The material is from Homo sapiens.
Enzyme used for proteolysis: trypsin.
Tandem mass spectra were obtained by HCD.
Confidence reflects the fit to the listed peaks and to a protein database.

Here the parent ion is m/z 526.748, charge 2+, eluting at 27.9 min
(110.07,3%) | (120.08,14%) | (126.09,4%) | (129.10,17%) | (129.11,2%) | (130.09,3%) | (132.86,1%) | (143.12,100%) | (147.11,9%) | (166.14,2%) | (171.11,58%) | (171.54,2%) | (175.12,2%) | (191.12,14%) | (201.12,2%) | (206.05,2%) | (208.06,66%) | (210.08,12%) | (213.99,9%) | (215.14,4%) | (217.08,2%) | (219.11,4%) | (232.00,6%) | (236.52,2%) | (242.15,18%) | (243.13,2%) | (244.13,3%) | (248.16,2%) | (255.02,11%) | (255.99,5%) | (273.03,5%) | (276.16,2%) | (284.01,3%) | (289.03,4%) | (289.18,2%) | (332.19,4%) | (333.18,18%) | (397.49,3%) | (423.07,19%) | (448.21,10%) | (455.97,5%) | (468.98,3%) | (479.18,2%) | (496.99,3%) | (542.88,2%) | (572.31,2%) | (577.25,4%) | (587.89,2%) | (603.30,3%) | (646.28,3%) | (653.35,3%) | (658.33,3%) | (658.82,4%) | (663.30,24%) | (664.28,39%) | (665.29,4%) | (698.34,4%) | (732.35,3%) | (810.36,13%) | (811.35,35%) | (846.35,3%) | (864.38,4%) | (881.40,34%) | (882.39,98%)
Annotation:
ion	m/z
y1 +K	147.11
y2 +Q[Deamidated]	276.16
y3 +G	333.18
y4 +D	448.21
y6 +SE	664.28
y7 +F	811.35
y8 +A	882.39
b2 +AV	171.11
b3 +A	242.15
y1-H2O	129.10
y1-NH3	130.09
y8-H2O	864.38
a2	143.12
internal AF-CO	191.12
internal SE	217.08
internal AF	219.11
internal FSED	479.18
immonium F	120.08
Possible sequences:
  AVAFSEDGQ[Deamidated]K - secure, 99%
PTMs: deamidation on Q9; Formula: C45H69N11O18; Theoretical neutral mass: 1051.4822 Da; Explained intensity: 60%; Backbone bonds with an ion: 7 of 9; Protein: WD repeat-containing protein 55 (WDR55, Q9H6Y2)